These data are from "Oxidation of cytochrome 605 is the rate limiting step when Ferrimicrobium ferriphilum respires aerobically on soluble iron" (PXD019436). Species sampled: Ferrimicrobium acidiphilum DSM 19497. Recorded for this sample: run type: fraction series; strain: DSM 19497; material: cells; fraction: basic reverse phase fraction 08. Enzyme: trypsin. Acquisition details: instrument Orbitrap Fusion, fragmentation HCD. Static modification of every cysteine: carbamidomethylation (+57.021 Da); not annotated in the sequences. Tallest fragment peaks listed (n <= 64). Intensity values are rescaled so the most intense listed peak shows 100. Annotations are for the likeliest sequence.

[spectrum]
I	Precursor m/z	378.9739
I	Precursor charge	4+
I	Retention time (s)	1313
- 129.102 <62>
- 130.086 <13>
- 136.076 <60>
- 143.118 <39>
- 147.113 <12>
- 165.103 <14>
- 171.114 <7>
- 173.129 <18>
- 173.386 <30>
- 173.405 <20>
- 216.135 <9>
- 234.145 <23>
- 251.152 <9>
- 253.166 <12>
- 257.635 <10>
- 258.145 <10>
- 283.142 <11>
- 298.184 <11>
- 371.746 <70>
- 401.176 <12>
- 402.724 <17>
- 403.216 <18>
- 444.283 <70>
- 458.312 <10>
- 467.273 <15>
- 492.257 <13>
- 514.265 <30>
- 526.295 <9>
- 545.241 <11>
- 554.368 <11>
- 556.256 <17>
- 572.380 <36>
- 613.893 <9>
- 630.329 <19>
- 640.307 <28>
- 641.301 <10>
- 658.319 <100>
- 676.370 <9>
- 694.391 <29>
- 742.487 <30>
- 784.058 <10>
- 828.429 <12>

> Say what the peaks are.
147.113: y1
234.145: y2
444.283: y4
572.380: y5
742.487: y7
371.746: y7(2+)
467.273: y13(3+)
514.265: b4
257.635: b4(2+)
658.319: b6
828.429: b8
129.102: y1-H2O
130.086: y1-NH3
216.135: y2-H2O
554.368: y5-H2O
253.166: b2-NH3
640.307: b6-H2O
641.301: b6-NH3
526.295: b10-H2O(2+)
143.118: int GI-CO
171.114: int GI
258.145: int SGI

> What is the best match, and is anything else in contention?
1) IREDSGIGIKPISK, probability 99%

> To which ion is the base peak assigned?
The peak at m/z 658.319 is the ion b6, which here means the first 6 residues (IREDSG), charge 1+.

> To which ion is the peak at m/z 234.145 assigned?
The peak at m/z 234.145 is assigned to y2, which represents the last 2 residues (SK), charge 1+.